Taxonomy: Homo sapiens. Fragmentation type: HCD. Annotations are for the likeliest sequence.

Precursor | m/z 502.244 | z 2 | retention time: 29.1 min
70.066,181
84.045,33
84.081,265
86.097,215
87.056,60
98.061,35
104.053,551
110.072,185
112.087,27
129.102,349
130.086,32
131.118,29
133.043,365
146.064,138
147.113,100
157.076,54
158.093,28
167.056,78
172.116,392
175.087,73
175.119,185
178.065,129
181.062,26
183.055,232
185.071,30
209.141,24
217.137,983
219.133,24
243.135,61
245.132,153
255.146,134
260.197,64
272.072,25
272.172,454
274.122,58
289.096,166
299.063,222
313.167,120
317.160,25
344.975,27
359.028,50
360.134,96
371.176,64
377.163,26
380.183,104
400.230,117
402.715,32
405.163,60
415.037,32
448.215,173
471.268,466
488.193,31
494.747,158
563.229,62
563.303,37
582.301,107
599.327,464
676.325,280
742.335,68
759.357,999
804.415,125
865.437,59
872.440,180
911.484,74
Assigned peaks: y1 +R 175.119; y2 +P 272.172; y3 +Q 400.230; y4 +A 471.268; y5 +Q 599.327; y6 +C(cam) 759.357; y6 2+ 380.183; y7 +L 872.440; b2 +ML 245.132; b3 +C(cam) 405.163; y1-NH3 158.093; y2-NH3 255.146; y5-NH3 582.301; y6-NH3 742.335; a2 217.137; internal LC(cam) 274.122; internal C(cam)Q 289.096; internal C(cam)QA 360.134; internal C(cam)QAQ 488.193; P immonium 70.066; Q-NH3 immonium 84.045; L/I immonium 86.097; M immonium 104.053; R-NH3 immonium 112.087; C(cam) immonium 133.043
Suggested sequence: MLC(cam)QAQPR
Estimated confidence: confident, 99%
Other possibilities: none
Elemental formula: C40H70N14O12S2 | Theoretical neutral mass: 1002.4739 Da | Explained intensity: 61% | Protein match: Son of sevenless homolog 1 (SOS1, Q07889) | Position in protein: 58-65 | Taxon: Homo sapiens | Precursor neutral mass: 1002.473 Da